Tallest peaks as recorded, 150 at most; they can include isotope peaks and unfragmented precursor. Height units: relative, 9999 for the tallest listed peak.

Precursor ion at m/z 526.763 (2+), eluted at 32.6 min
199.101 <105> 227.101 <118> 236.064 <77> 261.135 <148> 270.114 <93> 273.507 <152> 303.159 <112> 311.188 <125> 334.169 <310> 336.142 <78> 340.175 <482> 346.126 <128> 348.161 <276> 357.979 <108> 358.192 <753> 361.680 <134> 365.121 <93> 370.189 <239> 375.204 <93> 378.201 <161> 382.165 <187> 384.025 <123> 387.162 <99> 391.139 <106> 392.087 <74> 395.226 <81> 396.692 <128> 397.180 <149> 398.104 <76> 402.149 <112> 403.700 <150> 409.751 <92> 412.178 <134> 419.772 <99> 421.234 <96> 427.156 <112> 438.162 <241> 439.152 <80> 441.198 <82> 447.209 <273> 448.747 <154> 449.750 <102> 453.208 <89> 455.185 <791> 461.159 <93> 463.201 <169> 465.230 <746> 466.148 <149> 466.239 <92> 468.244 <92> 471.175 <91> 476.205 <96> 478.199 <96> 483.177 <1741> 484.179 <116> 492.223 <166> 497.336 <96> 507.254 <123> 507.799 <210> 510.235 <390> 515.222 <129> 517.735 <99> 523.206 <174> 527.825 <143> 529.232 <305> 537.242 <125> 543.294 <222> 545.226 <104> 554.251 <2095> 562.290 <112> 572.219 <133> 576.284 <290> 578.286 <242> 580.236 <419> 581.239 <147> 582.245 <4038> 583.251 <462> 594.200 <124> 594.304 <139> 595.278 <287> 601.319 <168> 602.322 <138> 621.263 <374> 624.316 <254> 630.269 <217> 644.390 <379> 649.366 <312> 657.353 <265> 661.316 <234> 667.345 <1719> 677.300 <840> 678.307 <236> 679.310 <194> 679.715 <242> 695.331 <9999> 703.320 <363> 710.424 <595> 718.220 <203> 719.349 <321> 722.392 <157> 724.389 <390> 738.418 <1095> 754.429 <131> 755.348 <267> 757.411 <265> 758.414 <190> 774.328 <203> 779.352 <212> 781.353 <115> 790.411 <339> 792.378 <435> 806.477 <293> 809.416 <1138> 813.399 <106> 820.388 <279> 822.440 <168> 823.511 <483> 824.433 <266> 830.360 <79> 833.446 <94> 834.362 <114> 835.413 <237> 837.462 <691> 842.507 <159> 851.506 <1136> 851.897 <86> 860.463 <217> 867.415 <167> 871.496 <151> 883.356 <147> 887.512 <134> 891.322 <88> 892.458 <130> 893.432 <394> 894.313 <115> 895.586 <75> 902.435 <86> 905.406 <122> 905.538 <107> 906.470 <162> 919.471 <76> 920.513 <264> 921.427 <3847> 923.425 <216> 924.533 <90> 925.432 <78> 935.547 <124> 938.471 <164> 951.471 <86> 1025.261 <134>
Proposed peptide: TEDHVLPEL
Probability: 99%
Mods: none
Cleavages seen: 8 of 8
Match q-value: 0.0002
Species: Homo sapiens
Neutral mass: 1051.511 Da
Order not shown by the fragments: none
Interpreted peaks: internal PE-CO 199.101, internal PE 227.101, y2+ 261.135, y3-H2O+ 340.175, b3+ 346.126, b6++ 348.161, y3+ 358.192, b7++ 396.692, a4+ 455.185, b4+ 483.177, b4+ M+1 484.179, prec-H2O++ 517.735, a5+ 554.251, b5+ 582.245, b5+ M+1 583.251, b6-H2O+ 677.300, b6-H2O+ M+1 678.307, b6-H2O+ M+2 679.310, b6+ 695.331, b7+ 792.378, y7+ 822.440, a8+ 893.432, b8+ 921.427, y8+ 951.471

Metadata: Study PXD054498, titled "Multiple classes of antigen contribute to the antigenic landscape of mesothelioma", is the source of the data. organism=Homo sapiens. Sample conditions: material: pleural effusion cells; clinical group: epithelioid malignant pleural mesothelioma; extract: HLA class I peptides (W6/32 immunoprecipitation). The peptides were measured without protease digestion. The experiment used Bruker Daltonics timsTOF series as its mass spectrometer.